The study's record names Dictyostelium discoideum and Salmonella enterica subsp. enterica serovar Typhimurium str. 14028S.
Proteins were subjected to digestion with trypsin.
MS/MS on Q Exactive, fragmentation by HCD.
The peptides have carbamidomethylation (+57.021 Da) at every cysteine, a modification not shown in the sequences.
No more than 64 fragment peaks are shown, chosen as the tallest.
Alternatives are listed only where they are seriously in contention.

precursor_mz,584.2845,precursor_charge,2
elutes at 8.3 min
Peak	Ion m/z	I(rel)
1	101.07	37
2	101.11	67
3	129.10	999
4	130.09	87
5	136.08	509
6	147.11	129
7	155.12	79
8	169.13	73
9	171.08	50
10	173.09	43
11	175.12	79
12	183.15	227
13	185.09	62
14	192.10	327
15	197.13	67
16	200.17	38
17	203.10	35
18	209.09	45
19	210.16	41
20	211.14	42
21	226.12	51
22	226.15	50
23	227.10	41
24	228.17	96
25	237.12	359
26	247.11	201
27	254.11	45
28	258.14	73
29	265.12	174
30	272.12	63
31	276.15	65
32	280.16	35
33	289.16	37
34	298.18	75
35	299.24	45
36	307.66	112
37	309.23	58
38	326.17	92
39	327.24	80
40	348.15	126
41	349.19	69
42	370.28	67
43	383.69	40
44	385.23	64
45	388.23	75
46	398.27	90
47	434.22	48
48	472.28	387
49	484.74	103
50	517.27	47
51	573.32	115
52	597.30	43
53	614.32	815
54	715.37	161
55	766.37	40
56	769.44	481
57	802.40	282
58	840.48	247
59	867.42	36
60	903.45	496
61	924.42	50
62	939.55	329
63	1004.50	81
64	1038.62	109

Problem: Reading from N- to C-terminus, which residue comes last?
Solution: That is arginine (R).

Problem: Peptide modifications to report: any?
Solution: None.

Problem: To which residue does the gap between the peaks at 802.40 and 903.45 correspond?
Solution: A gap of 101.05 fits threonine (T), residue mass 101.05.

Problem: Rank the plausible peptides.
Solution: YTTSTPEVNR (confidence 0.99)

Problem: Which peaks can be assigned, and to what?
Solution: 136.08 immonium Y, 175.12 y1, 237.12 a2, 247.11 b2-H2O, 265.12 b2, 289.16 y2, 307.66 y5^2, 326.17 int. PEV, 348.15 b3-H2O, 349.19 y6-H2O^2, 388.23 y3, 517.27 y4, 597.30 y5-NH3, 614.32 y5, 715.37 y6, 802.40 y7, 903.45 y8, 1004.50 y9

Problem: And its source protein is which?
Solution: Putative uncharacterized protein DDB_G0284097 (DDB_G0284097, Q54Q48, Dictyostelium discoideum), residues 554 to 563.

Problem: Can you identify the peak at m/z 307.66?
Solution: The ion observed at m/z 307.66 is y5^2. It represents the last 5 residues (PEVNR), charge 2+.

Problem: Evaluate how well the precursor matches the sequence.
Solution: Theoretical m/z 584.2857; mass error -2.0 ppm.

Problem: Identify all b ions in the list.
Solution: b2.